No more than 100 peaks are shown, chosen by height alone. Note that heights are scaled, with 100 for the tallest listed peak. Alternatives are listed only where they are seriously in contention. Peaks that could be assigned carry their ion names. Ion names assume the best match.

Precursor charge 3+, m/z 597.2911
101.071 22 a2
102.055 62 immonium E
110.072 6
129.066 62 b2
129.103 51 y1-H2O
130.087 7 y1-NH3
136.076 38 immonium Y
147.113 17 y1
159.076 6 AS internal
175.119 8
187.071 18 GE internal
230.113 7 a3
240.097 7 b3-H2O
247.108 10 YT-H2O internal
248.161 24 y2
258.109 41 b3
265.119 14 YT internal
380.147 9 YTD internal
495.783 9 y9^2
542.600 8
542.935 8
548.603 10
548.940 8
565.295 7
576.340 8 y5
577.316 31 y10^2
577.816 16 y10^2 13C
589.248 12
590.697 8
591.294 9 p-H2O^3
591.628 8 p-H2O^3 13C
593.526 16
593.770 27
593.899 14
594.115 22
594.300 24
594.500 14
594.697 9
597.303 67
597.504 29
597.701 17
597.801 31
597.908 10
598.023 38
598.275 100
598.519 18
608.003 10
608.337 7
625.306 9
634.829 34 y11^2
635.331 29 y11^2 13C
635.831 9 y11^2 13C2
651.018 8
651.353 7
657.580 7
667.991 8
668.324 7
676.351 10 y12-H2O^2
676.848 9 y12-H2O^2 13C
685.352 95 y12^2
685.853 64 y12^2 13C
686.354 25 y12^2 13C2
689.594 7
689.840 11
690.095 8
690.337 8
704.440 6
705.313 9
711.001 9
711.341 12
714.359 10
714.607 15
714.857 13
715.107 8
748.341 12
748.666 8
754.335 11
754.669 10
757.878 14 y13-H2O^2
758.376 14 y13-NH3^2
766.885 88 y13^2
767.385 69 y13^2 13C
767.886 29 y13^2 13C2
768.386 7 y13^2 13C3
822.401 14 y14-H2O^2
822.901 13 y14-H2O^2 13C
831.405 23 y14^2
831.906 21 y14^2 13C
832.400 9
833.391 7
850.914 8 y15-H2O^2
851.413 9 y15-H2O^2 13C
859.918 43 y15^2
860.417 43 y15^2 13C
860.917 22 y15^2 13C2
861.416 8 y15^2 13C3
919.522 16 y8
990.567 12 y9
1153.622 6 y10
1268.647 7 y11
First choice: AGEYTDYASQKAKETK
Posterior probability: 99%
PTMs: none; Elemental formula: C77H120N20O29; Theoretical neutral mass: 1788.8530 Da; Precursor error: -0.9 ppm; Backbone bonds with an ion: 11 of 15; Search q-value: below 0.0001; Observed mass: 1788.851 Da; Stretches of unproven order: S9-K11, A12-E14

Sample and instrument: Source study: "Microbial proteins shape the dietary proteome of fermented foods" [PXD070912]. Sample conditions: material: tempeh; extract: SDS lysate, S-Trap tryptic peptides. Protein cleavage by trypsin. Fragmentation was carried out by HCD, with Orbitrap Exploris 480 as the instrument.